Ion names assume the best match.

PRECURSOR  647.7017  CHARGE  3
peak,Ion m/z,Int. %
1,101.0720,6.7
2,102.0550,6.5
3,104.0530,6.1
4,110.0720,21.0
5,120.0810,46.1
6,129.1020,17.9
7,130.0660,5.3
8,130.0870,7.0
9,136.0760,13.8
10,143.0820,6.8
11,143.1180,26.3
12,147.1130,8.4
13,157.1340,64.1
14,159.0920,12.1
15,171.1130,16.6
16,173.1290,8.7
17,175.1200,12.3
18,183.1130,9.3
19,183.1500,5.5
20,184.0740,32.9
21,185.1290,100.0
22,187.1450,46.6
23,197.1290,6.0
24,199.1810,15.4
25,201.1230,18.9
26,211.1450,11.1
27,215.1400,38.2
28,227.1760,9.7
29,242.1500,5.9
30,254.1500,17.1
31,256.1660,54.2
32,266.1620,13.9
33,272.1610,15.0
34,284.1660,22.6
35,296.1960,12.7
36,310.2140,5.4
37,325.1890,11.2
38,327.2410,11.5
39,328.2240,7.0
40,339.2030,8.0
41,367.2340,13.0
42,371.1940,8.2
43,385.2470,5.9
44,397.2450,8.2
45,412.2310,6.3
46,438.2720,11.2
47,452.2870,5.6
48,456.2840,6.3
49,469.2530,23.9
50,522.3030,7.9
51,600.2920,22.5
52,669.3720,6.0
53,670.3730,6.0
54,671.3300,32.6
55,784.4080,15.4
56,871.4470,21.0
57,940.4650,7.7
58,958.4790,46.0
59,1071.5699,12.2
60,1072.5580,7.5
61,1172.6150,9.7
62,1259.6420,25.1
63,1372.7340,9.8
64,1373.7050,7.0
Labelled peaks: 147.1130 [y1]; 412.2310 [y4]; 469.2530 [y5]; 600.2920 [y6]; 671.3300 [y7]; 784.4080 [y8]; 871.4470 [y9]; 958.4790 [y10]; 1071.5699 [y11]; 1172.6150 [y12]; 1259.6420 [y13]; 1372.7340 [y14]; 185.1290 [b2]; 256.1660 [b3]; 456.2840 [b5]; 129.1020 [y1-H2O]; 130.0870 [y1-NH3]; 266.1620 [y2-H2O]; 940.4650 [y10-H2O]; 438.2720 [b5-H2O]; 157.1340 [a2]; 143.0820 [int(AA)]; 143.1180 [int(AV-CO)]; 171.1130 [int(AV)]; 173.1290 [int(VT-CO)]; 183.1130 [int(VT-H2O)]; 187.1450 [int(TI-CO)]; 197.1290 [int(TI-H2O)]; 199.1810 [int(II-CO)]; 201.1230 [int(VT)]; 215.1400 [int(TI)]; 227.1760 [int(II)]; 242.1500 [int(AAV)]; 254.1500 [int(AVT-H2O)]; 272.1610 [int(AVT)]; 310.2140 [int(TII-H2O)]; 328.2240 [int(TII)]; 385.2470 [int(AVTI)]; 104.0530 [imm(M)]; 110.0720 [imm(H)]
Best candidate: LAAVTIISTLSSLAMGGAHK (secure, 99%)
Formula: C85H149N23O26S
Monoisotopic mass: 1940.0765 Da
Matched intensity: 74%
Cleavages seen: 15 of 19
Protein's organism: Neurospora crassa
Residues whose order the peaks leave open: L1-A2, V4-T5, G17-H19

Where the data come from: Sample source (organism): Neurospora crassa. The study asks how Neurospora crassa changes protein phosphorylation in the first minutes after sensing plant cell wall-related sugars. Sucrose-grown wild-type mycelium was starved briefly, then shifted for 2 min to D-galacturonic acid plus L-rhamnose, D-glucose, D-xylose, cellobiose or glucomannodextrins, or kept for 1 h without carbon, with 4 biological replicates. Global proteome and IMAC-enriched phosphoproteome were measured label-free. The protein sample was treated with trypsin for digestion. Instrument: Q Exactive.